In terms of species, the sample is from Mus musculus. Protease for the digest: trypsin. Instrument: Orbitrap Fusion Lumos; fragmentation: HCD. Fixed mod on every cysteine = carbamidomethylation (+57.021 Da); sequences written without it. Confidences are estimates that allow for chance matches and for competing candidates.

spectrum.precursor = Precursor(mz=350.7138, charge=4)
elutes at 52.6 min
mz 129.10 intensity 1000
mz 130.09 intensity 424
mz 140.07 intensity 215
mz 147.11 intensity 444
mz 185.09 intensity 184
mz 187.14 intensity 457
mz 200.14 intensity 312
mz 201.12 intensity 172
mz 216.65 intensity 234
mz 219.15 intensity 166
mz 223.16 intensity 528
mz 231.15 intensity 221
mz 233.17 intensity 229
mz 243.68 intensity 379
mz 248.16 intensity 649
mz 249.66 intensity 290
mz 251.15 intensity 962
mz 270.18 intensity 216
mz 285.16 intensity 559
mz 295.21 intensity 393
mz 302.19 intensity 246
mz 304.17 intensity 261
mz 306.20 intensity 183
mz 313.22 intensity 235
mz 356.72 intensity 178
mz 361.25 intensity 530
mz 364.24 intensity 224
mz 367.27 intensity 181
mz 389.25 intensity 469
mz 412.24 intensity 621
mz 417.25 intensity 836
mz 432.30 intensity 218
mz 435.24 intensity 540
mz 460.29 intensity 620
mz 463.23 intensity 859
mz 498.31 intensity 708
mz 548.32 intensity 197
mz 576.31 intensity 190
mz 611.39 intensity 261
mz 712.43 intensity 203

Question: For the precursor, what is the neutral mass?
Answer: 1398.826 Da, obtained as 4 × (m/z − 1.00728).

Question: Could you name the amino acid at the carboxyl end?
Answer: Lysine (K).

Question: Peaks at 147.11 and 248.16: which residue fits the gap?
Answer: Spacing 101.05 -> threonine (T), residue mass 101.05.

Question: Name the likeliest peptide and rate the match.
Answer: AKLFVETLHITK (confident, 99%)

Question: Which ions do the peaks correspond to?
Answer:
129.10,y1-H2O
130.09,y1-NH3
147.11,y1
200.14,b2
248.16,y2
249.66,y4++
295.21,b3-H2O
306.20,y5++
313.22,b3
356.72,y6++
361.25,y3
364.24,int. LHI
389.25,int. KLF
412.24,y7-H2O++
432.30,a4
460.29,b4
498.31,y4
611.39,y5
712.43,y6

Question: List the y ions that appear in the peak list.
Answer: y1, y2, y3, y4, y5 and y6.